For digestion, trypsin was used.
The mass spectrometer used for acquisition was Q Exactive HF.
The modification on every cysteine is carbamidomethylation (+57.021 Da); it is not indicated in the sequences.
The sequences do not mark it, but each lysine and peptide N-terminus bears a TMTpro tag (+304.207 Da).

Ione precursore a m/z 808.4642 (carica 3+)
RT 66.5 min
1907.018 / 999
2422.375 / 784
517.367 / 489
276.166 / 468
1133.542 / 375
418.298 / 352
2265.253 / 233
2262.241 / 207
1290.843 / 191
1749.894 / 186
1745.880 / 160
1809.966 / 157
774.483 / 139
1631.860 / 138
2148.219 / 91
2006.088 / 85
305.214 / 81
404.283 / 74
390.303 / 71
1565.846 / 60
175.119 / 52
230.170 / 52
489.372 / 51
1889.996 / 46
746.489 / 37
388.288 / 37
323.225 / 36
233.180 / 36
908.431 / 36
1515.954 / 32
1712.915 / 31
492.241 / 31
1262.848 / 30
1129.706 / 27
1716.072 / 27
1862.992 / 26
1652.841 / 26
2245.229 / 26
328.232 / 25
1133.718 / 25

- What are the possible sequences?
  LVPPFKPQVTSETDTR
Probability correct: 99%

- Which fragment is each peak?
  175.119 y(1)
276.166 y(2)
492.241 y(4)
908.431 y(8)
1133.542 y(10)
1565.846 y(11)
1712.915 y(12)
1809.966 y(13)
1907.018 y(14)
2006.088 y(15)
418.298 b(1)
517.367 b(2)
1290.843 b(6)
1515.954 b(8)
1716.072 b(10)
2148.219 b(14)
1889.996 y(14)-NH3
390.303 a(1)
489.372 a(2)
1262.848 a(6)
774.483 int PPFK
305.214 whole tag

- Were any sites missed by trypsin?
  No missed cleavages.

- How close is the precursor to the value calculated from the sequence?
  m/z (calc) = 808.4645; error = -0.4 ppm.

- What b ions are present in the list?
  b1, b2, b6, b8, b10 and b14.

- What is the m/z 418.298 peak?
  Ion: b(1). m/z: 418.298. Corresponds to the first residue (L), charge 1+.